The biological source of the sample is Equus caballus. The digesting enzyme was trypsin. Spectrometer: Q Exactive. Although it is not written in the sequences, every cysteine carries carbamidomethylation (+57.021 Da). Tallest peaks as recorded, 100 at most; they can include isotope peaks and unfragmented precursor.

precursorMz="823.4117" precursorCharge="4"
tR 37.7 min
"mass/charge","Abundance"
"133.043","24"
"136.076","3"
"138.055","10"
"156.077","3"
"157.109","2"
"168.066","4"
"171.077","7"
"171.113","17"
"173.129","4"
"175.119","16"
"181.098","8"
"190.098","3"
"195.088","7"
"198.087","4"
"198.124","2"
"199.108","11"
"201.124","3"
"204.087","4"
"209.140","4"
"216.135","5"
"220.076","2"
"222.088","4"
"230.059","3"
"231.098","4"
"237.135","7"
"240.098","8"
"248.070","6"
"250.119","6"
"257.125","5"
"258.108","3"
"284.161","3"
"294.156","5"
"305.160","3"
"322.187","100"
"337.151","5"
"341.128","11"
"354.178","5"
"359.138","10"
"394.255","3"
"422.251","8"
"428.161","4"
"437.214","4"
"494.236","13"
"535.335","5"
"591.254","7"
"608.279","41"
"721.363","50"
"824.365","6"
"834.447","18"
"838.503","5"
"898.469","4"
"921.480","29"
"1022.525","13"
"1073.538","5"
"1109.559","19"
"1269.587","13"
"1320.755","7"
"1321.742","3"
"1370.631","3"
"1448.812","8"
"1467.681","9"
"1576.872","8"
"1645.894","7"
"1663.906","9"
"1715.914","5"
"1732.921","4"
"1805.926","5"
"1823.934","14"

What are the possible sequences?
- KGHVLFRPTVGQQQSCPTCSTSLLNGDFR | 0.99

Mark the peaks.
{"133.043": "imm C(cam)", "157.109": "y1-H2O", "171.113": "int PT-CO", "173.129": "int TV-CO", "175.119": "y1", "181.098": "int PT-H2O", "195.088": "int GH", "199.108": "int PT", "201.124": "int TV", "209.140": "int HV-CO", "220.076": "int SC-CO", "230.059": "int SC-H2O", "237.135": "int HV", "248.070": "int SC", "257.125": "int QQ", "294.156": "int GHV", "305.160": "y2-NH3", "322.187": "y2", "341.128": "int CPT-H2O", "359.138": "int CPT", "394.255": "a4", "422.251": "b4", "437.214": "y3", "494.236": "y4", "535.335": "b5", "591.254": "y5-NH3", "608.279": "y5", "721.363": "y6", "834.447": "y7", "838.503": "b7", "921.480": "y8", "1022.525": "y9", "1109.559": "y10", "1269.587": "y11", "1320.755": "b12", "1370.631": "y12", "1448.812": "b13", "1467.681": "y13", "1576.872": "b14", "1645.894": "b15-H2O", "1663.906": "b15", "1805.926": "b16-H2O", "1823.934": "b16"}

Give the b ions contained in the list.
b4, b5, b7, b12, b13, b14, b15 and b16.